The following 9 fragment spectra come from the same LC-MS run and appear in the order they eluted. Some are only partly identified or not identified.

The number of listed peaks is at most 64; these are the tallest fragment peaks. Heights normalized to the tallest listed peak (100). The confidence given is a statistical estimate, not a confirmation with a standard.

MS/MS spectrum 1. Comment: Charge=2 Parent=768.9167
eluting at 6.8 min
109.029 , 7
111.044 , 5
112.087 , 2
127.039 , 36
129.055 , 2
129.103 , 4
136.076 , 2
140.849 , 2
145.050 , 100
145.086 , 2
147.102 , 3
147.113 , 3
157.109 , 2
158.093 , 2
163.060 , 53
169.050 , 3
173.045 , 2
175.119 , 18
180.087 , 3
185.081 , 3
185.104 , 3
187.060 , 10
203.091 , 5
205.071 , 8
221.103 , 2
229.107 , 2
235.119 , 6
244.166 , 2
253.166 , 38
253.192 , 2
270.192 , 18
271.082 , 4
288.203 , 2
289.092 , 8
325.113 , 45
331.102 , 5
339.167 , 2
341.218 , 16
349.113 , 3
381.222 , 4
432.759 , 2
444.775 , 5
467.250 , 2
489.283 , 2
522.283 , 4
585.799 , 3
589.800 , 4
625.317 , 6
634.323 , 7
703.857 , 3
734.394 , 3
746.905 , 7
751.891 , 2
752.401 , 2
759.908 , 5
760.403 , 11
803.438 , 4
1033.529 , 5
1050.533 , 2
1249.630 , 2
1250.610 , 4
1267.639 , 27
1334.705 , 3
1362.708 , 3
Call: IRPHTETTNQALR, confident, 99%
Labelled peaks:
109.029 , 7 = unassigned
111.044 , 5 = unassigned
112.087 , 2 = immonium R-NH3
127.039 , 36 = unassigned
129.055 , 2 = unassigned
129.103 , 4 = unassigned
136.076 , 2 = unassigned
140.849 , 2 = unassigned
145.050 , 100 = unassigned
145.086 , 2 = unassigned
147.102 , 3 = unassigned
147.113 , 3 = unassigned
157.109 , 2 = y1-H2O
158.093 , 2 = y1-NH3
163.060 , 53 = unassigned
169.050 , 3 = unassigned
173.045 , 2 = unassigned
175.119 , 18 = y1
180.087 , 3 = unassigned
185.081 , 3 = unassigned
185.104 , 3 = unassigned
187.060 , 10 = unassigned
203.091 , 5 = unassigned
205.071 , 8 = unassigned
221.103 , 2 = unassigned
229.107 , 2 = unassigned
235.119 , 6 = unassigned
244.166 , 2 = unassigned
253.166 , 38 = b2-NH3
253.192 , 2 = unassigned
270.192 , 18 = b2
271.082 , 4 = unassigned
288.203 , 2 = y2
289.092 , 8 = unassigned
325.113 , 45 = unassigned
331.102 , 5 = unassigned
339.167 , 2 = unassigned
341.218 , 16 = unassigned
349.113 , 3 = unassigned
381.222 , 4 = unassigned
432.759 , 2 = unassigned
444.775 , 5 = unassigned
467.250 , 2 = unassigned
489.283 , 2 = unassigned
522.283 , 4 = unassigned
585.799 , 3 = y10 2+
589.800 , 4 = b10 2+
625.317 , 6 = b11 2+
634.323 , 7 = y11 2+
703.857 , 3 = y12-NH3 2+
734.394 , 3 = b6
746.905 , 7 = unassigned
751.891 , 2 = unassigned
752.401 , 2 = unassigned
759.908 , 5 = prec-H2O 2+
760.403 , 11 = prec-NH3 2+
803.438 , 4 = y7
1033.529 , 5 = y9
1050.533 , 2 = b9
1249.630 , 2 = b11
1250.610 , 4 = y11-NH3
1267.639 , 27 = y11
1334.705 , 3 = unassigned
1362.708 , 3 = b12

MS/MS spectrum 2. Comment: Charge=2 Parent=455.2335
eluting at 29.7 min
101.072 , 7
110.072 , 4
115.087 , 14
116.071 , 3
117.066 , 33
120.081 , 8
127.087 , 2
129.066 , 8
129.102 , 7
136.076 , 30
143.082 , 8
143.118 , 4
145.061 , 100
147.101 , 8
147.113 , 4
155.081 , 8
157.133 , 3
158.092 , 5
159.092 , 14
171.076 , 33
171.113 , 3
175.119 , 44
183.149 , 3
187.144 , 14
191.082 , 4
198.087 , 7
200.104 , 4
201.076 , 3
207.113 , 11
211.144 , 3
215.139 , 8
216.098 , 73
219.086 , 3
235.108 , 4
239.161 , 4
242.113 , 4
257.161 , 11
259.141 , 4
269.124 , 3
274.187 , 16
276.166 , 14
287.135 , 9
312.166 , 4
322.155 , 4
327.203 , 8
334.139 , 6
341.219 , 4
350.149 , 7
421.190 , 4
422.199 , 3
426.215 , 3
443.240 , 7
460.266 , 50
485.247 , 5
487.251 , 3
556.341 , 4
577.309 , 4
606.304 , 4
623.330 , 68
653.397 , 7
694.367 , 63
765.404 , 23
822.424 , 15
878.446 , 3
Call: SGAAYWVR, confident, 99%
Labelled peaks:
101.072 , 7 = internal GA-CO
110.072 , 4 = unassigned
115.087 , 14 = internal AA-CO
116.071 , 3 = unassigned
117.066 , 33 = a2
120.081 , 8 = unassigned
127.087 , 2 = unassigned
129.066 , 8 = internal GA
129.102 , 7 = unassigned
136.076 , 30 = immonium Y
143.082 , 8 = internal AA
143.118 , 4 = unassigned
145.061 , 100 = b2
147.101 , 8 = unassigned
147.113 , 4 = unassigned
155.081 , 8 = unassigned
157.133 , 3 = unassigned
158.092 , 5 = y1-NH3
159.092 , 14 = immonium W
171.076 , 33 = unassigned
171.113 , 3 = unassigned
175.119 , 44 = y1
183.149 , 3 = unassigned
187.144 , 14 = unassigned
191.082 , 4 = unassigned
198.087 , 7 = b3-H2O
200.104 , 4 = internal GAA
201.076 , 3 = unassigned
207.113 , 11 = internal AY-CO
211.144 , 3 = unassigned
215.139 , 8 = unassigned
216.098 , 73 = b3
219.086 , 3 = unassigned
235.108 , 4 = internal AY
239.161 , 4 = unassigned
242.113 , 4 = unassigned
257.161 , 11 = y2-NH3
259.141 , 4 = a4
269.124 , 3 = b4-H2O
274.187 , 16 = y2
276.166 , 14 = unassigned
287.135 , 9 = b4
312.166 , 4 = y4 2+
322.155 , 4 = internal YW-CO
327.203 , 8 = unassigned
334.139 , 6 = unassigned
341.219 , 4 = unassigned
350.149 , 7 = internal YW
421.190 , 4 = internal AYW
422.199 , 3 = unassigned
426.215 , 3 = unassigned
443.240 , 7 = y3-NH3
460.266 , 50 = y3
485.247 , 5 = unassigned
487.251 , 3 = unassigned
556.341 , 4 = unassigned
577.309 , 4 = unassigned
606.304 , 4 = y4-NH3
623.330 , 68 = y4
653.397 , 7 = unassigned
694.367 , 63 = y5
765.404 , 23 = y6
822.424 , 15 = y7
878.446 , 3 = unassigned

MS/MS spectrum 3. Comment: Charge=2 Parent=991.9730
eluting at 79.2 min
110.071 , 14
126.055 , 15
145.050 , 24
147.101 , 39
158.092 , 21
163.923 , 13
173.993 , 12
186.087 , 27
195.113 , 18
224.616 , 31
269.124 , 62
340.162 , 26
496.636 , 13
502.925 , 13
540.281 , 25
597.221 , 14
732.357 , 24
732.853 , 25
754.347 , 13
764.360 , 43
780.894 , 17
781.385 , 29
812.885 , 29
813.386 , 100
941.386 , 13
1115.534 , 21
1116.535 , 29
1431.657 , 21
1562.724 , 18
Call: NATAPPPAM[Oxidation]PSIYDTTYR with an M+1 precursor, probable, 90%
Labelled peaks:
110.071 , 14 = unassigned
126.055 , 15 = unassigned
145.050 , 24 = unassigned
147.101 , 39 = unassigned
158.092 , 21 = a2
163.923 , 13 = unassigned
173.993 , 12 = unassigned
186.087 , 27 = b2
195.113 , 18 = unassigned
224.616 , 31 = unassigned
269.124 , 62 = b3-H2O
340.162 , 26 = b4-H2O
496.636 , 13 = unassigned
502.925 , 13 = unassigned
540.281 , 25 = y4
597.221 , 14 = unassigned
732.357 , 24 = y13-CH4SO 2+
732.853 , 25 = y13-CH4SO 2+ iso1
754.347 , 13 = unassigned
764.360 , 43 = y13 2+
780.894 , 17 = unassigned
781.385 , 29 = unassigned
812.885 , 29 = y14 2+
813.386 , 100 = y14 2+ iso1
941.386 , 13 = unassigned
1115.534 , 21 = y9
1116.535 , 29 = y9 iso1
1431.657 , 21 = unassigned
1562.724 , 18 = unassigned

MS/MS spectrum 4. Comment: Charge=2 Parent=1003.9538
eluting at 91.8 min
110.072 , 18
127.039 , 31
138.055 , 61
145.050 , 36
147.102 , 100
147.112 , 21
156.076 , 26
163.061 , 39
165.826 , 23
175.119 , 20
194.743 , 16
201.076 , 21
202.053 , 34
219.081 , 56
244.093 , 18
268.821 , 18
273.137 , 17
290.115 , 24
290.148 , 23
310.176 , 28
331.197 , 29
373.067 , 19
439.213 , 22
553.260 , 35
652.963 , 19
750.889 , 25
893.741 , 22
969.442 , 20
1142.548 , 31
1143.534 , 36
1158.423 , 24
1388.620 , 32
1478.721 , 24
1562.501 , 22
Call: AM[Oxidation]ASELN[Deamidated]MYQAQVNEYK, unlikely, 30%; or AM[Oxidation]ASELNMYQAQVNEYK with an M+1 precursor, unlikely, 25%; or AM[Oxidation]ASELNMYQ[Deamidated]AQVNEYK, unlikely, 15%; or AM[Oxidation]ASELNMYQAQ[Deamidated]VNEYK, unlikely, 15%
The extra dalton could be deamidation or an isotope peak.
Labelled peaks (best match):
110.072 , 18 = unassigned
127.039 , 31 = unassigned
138.055 , 61 = unassigned
145.050 , 36 = unassigned
147.102 , 100 = unassigned
147.112 , 21 = y1
156.076 , 26 = unassigned
163.061 , 39 = unassigned
165.826 , 23 = unassigned
175.119 , 20 = unassigned
194.743 , 16 = unassigned
201.076 , 21 = unassigned
202.053 , 34 = unassigned
219.081 , 56 = b2
244.093 , 18 = unassigned
268.821 , 18 = unassigned
273.137 , 17 = unassigned
290.115 , 24 = b3
290.148 , 23 = unassigned
310.176 , 28 = y2
331.197 , 29 = unassigned
373.067 , 19 = unassigned
439.213 , 22 = y3
553.260 , 35 = y4
652.963 , 19 = unassigned
750.889 , 25 = unassigned
893.741 , 22 = unassigned
969.442 , 20 = unassigned
1142.548 , 31 = y9
1143.534 , 36 = unassigned
1158.423 , 24 = unassigned
1388.620 , 32 = y11
1478.721 , 24 = unassigned
1562.501 , 22 = unassigned

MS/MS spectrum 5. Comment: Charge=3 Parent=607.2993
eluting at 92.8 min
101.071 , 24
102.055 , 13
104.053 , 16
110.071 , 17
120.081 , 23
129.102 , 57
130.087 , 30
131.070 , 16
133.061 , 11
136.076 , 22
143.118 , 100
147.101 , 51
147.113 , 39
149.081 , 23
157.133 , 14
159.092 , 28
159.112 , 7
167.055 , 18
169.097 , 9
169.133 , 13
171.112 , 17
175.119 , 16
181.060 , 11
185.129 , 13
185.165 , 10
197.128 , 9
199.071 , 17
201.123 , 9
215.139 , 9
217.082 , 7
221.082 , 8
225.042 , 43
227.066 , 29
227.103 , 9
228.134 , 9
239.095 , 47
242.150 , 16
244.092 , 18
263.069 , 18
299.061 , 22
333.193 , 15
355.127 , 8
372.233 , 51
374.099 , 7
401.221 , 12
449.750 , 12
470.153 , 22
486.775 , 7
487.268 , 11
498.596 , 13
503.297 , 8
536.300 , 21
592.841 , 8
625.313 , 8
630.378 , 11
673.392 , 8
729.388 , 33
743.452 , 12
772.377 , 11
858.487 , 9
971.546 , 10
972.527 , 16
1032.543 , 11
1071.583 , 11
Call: EDQDM[Oxidation]IVNDIRPVMK with an M+1 precursor, confident, 99%
Labelled peaks:
101.071 , 24 = immonium Q
102.055 , 13 = a1
104.053 , 16 = immonium M
110.071 , 17 = unassigned
120.081 , 23 = unassigned
129.102 , 57 = y1-H2O
130.087 , 30 = y1-NH3
131.070 , 16 = unassigned
133.061 , 11 = unassigned
136.076 , 22 = unassigned
143.118 , 100 = unassigned
147.101 , 51 = unassigned
147.113 , 39 = y1
149.081 , 23 = unassigned
157.133 , 14 = unassigned
159.092 , 28 = unassigned
159.112 , 7 = unassigned
167.055 , 18 = unassigned
169.097 , 9 = unassigned
169.133 , 13 = unassigned
171.112 , 17 = unassigned
175.119 , 16 = unassigned
181.060 , 11 = unassigned
185.129 , 13 = unassigned
185.165 , 10 = unassigned
197.128 , 9 = unassigned
199.071 , 17 = unassigned
201.123 , 9 = unassigned
215.139 , 9 = unassigned
217.082 , 7 = a2
221.082 , 8 = unassigned
225.042 , 43 = unassigned
227.066 , 29 = b2-H2O
227.103 , 9 = unassigned
228.134 , 9 = unassigned
239.095 , 47 = unassigned
242.150 , 16 = unassigned
244.092 , 18 = unassigned
263.069 , 18 = unassigned
299.061 , 22 = unassigned
333.193 , 15 = unassigned
355.127 , 8 = b3-H2O
372.233 , 51 = y6 2+
374.099 , 7 = unassigned
401.221 , 12 = unassigned
449.750 , 12 = unassigned
470.153 , 22 = b4-H2O
486.775 , 7 = y8 2+
487.268 , 11 = unassigned
498.596 , 13 = unassigned
503.297 , 8 = unassigned
536.300 , 21 = y9 2+
592.841 , 8 = y10 2+
625.313 , 8 = unassigned
630.378 , 11 = y5
673.392 , 8 = unassigned
729.388 , 33 = unassigned
743.452 , 12 = y6
772.377 , 11 = unassigned
858.487 , 9 = y7
971.546 , 10 = unassigned
972.527 , 16 = y8
1032.543 , 11 = unassigned
1071.583 , 11 = y9

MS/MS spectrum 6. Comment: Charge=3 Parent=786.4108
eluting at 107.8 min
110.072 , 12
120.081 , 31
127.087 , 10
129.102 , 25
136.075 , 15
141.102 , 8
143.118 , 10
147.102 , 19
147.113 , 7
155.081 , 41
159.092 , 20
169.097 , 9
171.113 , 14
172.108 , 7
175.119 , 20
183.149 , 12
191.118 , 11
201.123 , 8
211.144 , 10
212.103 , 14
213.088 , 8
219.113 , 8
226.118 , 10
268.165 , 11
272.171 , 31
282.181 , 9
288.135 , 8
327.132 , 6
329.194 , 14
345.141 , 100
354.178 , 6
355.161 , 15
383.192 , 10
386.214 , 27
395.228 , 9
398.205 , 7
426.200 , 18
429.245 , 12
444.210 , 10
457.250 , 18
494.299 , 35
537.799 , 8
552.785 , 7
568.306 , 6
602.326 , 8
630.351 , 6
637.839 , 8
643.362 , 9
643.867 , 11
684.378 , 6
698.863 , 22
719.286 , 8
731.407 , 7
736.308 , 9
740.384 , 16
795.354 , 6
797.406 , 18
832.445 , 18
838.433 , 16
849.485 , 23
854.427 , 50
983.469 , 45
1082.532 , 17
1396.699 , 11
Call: LGPDGKPLAPGAEAVEGGPWAGPGR with an M+1 precursor, confident, 99%
Labelled peaks:
110.072 , 12 = unassigned
120.081 , 31 = unassigned
127.087 , 10 = unassigned
129.102 , 25 = unassigned
136.075 , 15 = unassigned
141.102 , 8 = unassigned
143.118 , 10 = a2
147.102 , 19 = unassigned
147.113 , 7 = unassigned
155.081 , 41 = unassigned
159.092 , 20 = immonium W
169.097 , 9 = unassigned
171.113 , 14 = b2
172.108 , 7 = unassigned
175.119 , 20 = y1
183.149 , 12 = unassigned
191.118 , 11 = unassigned
201.123 , 8 = unassigned
211.144 , 10 = unassigned
212.103 , 14 = internal GGP
213.088 , 8 = unassigned
219.113 , 8 = unassigned
226.118 , 10 = internal APG
268.165 , 11 = b3
272.171 , 31 = unassigned
282.181 , 9 = internal PLA
288.135 , 8 = unassigned
327.132 , 6 = internal GPDG
329.194 , 14 = y3
345.141 , 100 = unassigned
354.178 , 6 = unassigned
355.161 , 15 = internal PGAE
383.192 , 10 = b4
386.214 , 27 = y4
395.228 , 9 = unassigned
398.205 , 7 = internal PDGK
426.200 , 18 = internal PGAEA
429.245 , 12 = unassigned
444.210 , 10 = unassigned
457.250 , 18 = y5
494.299 , 35 = unassigned
537.799 , 8 = b12 2+
552.785 , 7 = unassigned
568.306 , 6 = b6
602.326 , 8 = b13 2+
630.351 , 6 = unassigned
637.839 , 8 = b14 2+
643.362 , 9 = unassigned
643.867 , 11 = unassigned
684.378 , 6 = unassigned
698.863 , 22 = unassigned
719.286 , 8 = unassigned
731.407 , 7 = unassigned
736.308 , 9 = unassigned
740.384 , 16 = y7
795.354 , 6 = unassigned
797.406 , 18 = y8
832.445 , 18 = unassigned
838.433 , 16 = unassigned
849.485 , 23 = b9
854.427 , 50 = y9
983.469 , 45 = y10
1082.532 , 17 = y11
1396.699 , 11 = unassigned

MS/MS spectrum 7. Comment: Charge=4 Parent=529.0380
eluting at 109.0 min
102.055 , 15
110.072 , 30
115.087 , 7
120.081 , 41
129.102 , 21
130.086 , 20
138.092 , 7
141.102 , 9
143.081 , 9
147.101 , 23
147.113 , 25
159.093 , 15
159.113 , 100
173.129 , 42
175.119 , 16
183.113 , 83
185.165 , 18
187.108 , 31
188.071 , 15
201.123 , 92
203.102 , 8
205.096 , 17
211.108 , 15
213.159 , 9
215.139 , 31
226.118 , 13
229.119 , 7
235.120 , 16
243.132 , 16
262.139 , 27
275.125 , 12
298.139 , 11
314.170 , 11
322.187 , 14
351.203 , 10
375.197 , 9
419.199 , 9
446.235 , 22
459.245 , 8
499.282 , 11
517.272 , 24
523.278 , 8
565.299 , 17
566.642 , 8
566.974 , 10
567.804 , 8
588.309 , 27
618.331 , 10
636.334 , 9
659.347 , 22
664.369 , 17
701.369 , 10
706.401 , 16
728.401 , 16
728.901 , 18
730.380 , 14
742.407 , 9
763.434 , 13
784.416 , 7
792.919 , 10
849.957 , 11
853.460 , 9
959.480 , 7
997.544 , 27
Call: EVSVLEALHHPHVVGFVDK with an M+1 precursor, confident, 99%
Labelled peaks:
102.055 , 15 = a1
110.072 , 30 = immonium H
115.087 , 7 = unassigned
120.081 , 41 = immonium F
129.102 , 21 = y1-H2O
130.086 , 20 = y1-NH3
138.092 , 7 = unassigned
141.102 , 9 = unassigned
143.081 , 9 = unassigned
147.101 , 23 = unassigned
147.113 , 25 = y1
159.093 , 15 = unassigned
159.113 , 100 = unassigned
173.129 , 42 = unassigned
175.119 , 16 = unassigned
183.113 , 83 = unassigned
185.165 , 18 = unassigned
187.108 , 31 = unassigned
188.071 , 15 = unassigned
201.123 , 92 = a2
203.102 , 8 = unassigned
205.096 , 17 = unassigned
211.108 , 15 = b2-H2O
213.159 , 9 = unassigned
215.139 , 31 = unassigned
226.118 , 13 = unassigned
229.119 , 7 = b2
235.120 , 16 = unassigned
243.132 , 16 = unassigned
262.139 , 27 = y2
275.125 , 12 = unassigned
298.139 , 11 = b3-H2O
314.170 , 11 = internal LEA
322.187 , 14 = internal ALH
351.203 , 10 = unassigned
375.197 , 9 = unassigned
419.199 , 9 = unassigned
446.235 , 22 = unassigned
459.245 , 8 = internal ALHH
499.282 , 11 = y9 2+
517.272 , 24 = unassigned
523.278 , 8 = unassigned
565.299 , 17 = y5
566.642 , 8 = y15 3+
566.974 , 10 = y15 3+ iso1
567.804 , 8 = y10 2+
588.309 , 27 = unassigned
618.331 , 10 = unassigned
636.334 , 9 = y11 2+
659.347 , 22 = unassigned
664.369 , 17 = y6
701.369 , 10 = unassigned
706.401 , 16 = unassigned
728.401 , 16 = y13 2+
728.901 , 18 = y13 2+ iso1
730.380 , 14 = unassigned
742.407 , 9 = unassigned
763.434 , 13 = y7
784.416 , 7 = y14-NH3 2+
792.919 , 10 = y14 2+
849.957 , 11 = unassigned
853.460 , 9 = unassigned
959.480 , 7 = unassigned
997.544 , 27 = y9

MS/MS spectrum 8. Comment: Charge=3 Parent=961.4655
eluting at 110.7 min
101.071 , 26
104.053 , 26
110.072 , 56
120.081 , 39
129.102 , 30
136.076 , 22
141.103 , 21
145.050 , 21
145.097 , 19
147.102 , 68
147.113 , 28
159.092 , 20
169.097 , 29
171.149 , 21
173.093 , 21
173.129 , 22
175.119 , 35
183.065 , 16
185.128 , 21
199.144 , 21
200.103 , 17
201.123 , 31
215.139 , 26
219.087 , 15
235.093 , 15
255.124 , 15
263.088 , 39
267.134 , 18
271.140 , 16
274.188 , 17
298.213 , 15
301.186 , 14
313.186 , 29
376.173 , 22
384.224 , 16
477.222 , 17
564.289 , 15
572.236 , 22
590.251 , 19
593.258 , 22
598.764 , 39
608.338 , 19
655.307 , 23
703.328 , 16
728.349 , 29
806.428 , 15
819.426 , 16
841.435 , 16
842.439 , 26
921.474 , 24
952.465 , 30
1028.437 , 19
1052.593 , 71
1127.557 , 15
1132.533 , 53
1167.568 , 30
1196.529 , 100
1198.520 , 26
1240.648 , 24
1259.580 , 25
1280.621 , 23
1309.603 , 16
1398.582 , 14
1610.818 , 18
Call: IAQATDGALASGAMGTGVLPASMM[Oxidation]QDTATK with an M+1 precursor, possible, 50%; or IAQATDGALASGAMGTGVLPASM[Oxidation]MQDTATK with an M+1 precursor, unlikely, 35%
Too few site-determining ions to place the modification firmly.
Labelled peaks (best match):
101.071 , 26 = immonium Q
104.053 , 26 = immonium M
110.072 , 56 = unassigned
120.081 , 39 = unassigned
129.102 , 30 = y1-H2O
136.076 , 22 = unassigned
141.103 , 21 = unassigned
145.050 , 21 = unassigned
145.097 , 19 = unassigned
147.102 , 68 = unassigned
147.113 , 28 = y1
159.092 , 20 = unassigned
169.097 , 29 = unassigned
171.149 , 21 = unassigned
173.093 , 21 = unassigned
173.129 , 22 = unassigned
175.119 , 35 = unassigned
183.065 , 16 = unassigned
185.128 , 21 = b2
199.144 , 21 = unassigned
200.103 , 17 = unassigned
201.123 , 31 = unassigned
215.139 , 26 = unassigned
219.087 , 15 = unassigned
235.093 , 15 = unassigned
255.124 , 15 = unassigned
263.088 , 39 = unassigned
267.134 , 18 = unassigned
271.140 , 16 = internal AQA
274.188 , 17 = unassigned
298.213 , 15 = unassigned
301.186 , 14 = y3-H2O
313.186 , 29 = b3
376.173 , 22 = unassigned
384.224 , 16 = b4
477.222 , 17 = unassigned
564.289 , 15 = unassigned
572.236 , 22 = unassigned
590.251 , 19 = y11-NH3 2+
593.258 , 22 = unassigned
598.764 , 39 = y11 2+
608.338 , 19 = unassigned
655.307 , 23 = y12 2+
703.328 , 16 = unassigned
728.349 , 29 = b8
806.428 , 15 = unassigned
819.426 , 16 = unassigned
841.435 , 16 = b9
842.439 , 26 = b9 iso1
921.474 , 24 = unassigned
952.465 , 30 = unassigned
1028.437 , 19 = y9
1052.593 , 71 = unassigned
1127.557 , 15 = b13
1132.533 , 53 = y24-H2O 2+
1167.568 , 30 = unassigned
1196.529 , 100 = y11
1198.520 , 26 = unassigned
1240.648 , 24 = unassigned
1259.580 , 25 = unassigned
1280.621 , 23 = unassigned
1309.603 , 16 = y12
1398.582 , 14 = unassigned
1610.818 , 18 = unassigned

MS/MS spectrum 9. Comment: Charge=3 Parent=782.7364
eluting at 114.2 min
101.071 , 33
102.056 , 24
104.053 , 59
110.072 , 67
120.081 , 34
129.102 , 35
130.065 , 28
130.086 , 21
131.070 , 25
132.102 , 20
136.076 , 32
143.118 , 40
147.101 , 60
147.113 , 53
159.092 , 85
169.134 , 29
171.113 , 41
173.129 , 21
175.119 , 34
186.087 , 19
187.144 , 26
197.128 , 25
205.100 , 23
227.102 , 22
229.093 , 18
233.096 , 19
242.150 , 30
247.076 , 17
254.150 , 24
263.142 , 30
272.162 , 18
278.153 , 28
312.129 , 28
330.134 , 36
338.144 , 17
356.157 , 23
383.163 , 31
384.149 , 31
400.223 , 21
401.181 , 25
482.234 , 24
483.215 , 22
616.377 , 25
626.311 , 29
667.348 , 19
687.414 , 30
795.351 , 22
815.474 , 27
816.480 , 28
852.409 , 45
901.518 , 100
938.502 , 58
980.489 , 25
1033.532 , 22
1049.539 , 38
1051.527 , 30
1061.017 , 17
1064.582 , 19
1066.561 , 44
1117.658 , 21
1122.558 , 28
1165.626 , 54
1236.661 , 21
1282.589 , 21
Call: MDAEAQGLQGQVSTLQASIVAAR with an M+2 precursor, possible, 40%; or KAAEPEPEPVSEPVVHTAITML with an M+1 precursor, unlikely, 10%; or MDAEAQGLQ[Deamidated]GQVSTLQASIVAAR with an M+1 precursor, unlikely, 5%; or MDAEAQ[Deamidated]GLQGQVSTLQASIVAAR with an M+1 precursor, unlikely, 5%
Labelled peaks (best match):
101.071 , 33 = immonium Q
102.056 , 24 = immonium E
104.053 , 59 = immonium M
110.072 , 67 = unassigned
120.081 , 34 = unassigned
129.102 , 35 = unassigned
130.065 , 28 = unassigned
130.086 , 21 = unassigned
131.070 , 25 = unassigned
132.102 , 20 = unassigned
136.076 , 32 = unassigned
143.118 , 40 = unassigned
147.101 , 60 = unassigned
147.113 , 53 = unassigned
159.092 , 85 = unassigned
169.134 , 29 = unassigned
171.113 , 41 = unassigned
173.129 , 21 = unassigned
175.119 , 34 = y1
186.087 , 19 = unassigned
187.144 , 26 = unassigned
197.128 , 25 = unassigned
205.100 , 23 = unassigned
227.102 , 22 = unassigned
229.093 , 18 = unassigned
233.096 , 19 = unassigned
242.150 , 30 = unassigned
247.076 , 17 = b2
254.150 , 24 = unassigned
263.142 , 30 = unassigned
272.162 , 18 = unassigned
278.153 , 28 = unassigned
312.129 , 28 = unassigned
330.134 , 36 = unassigned
338.144 , 17 = unassigned
356.157 , 23 = unassigned
383.163 , 31 = unassigned
384.149 , 31 = unassigned
400.223 , 21 = unassigned
401.181 , 25 = unassigned
482.234 , 24 = unassigned
483.215 , 22 = unassigned
616.377 , 25 = y6
626.311 , 29 = unassigned
667.348 , 19 = unassigned
687.414 , 30 = y7
795.351 , 22 = unassigned
815.474 , 27 = y8
816.480 , 28 = y8 iso1
852.409 , 45 = unassigned
901.518 , 100 = unassigned
938.502 , 58 = unassigned
980.489 , 25 = unassigned
1033.532 , 22 = unassigned
1049.539 , 38 = unassigned
1051.527 , 30 = unassigned
1061.017 , 17 = unassigned
1064.582 , 19 = unassigned
1066.561 , 44 = unassigned
1117.658 , 21 = unassigned
1122.558 , 28 = unassigned
1165.626 , 54 = unassigned
1236.661 , 21 = unassigned
1282.589 , 21 = unassigned

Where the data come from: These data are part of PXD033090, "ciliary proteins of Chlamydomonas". Material from Chlamydomonas reinhardtii was analysed. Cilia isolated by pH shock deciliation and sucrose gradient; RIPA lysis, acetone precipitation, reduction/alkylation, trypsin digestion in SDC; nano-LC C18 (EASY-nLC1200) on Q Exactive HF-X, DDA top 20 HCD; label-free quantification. The sample: strain: 21gr (CC-1690, mt+); genotype: wild type; material: cilia. The proteins underwent trypsin digestion. The spectra were recorded with HCD fragmentation.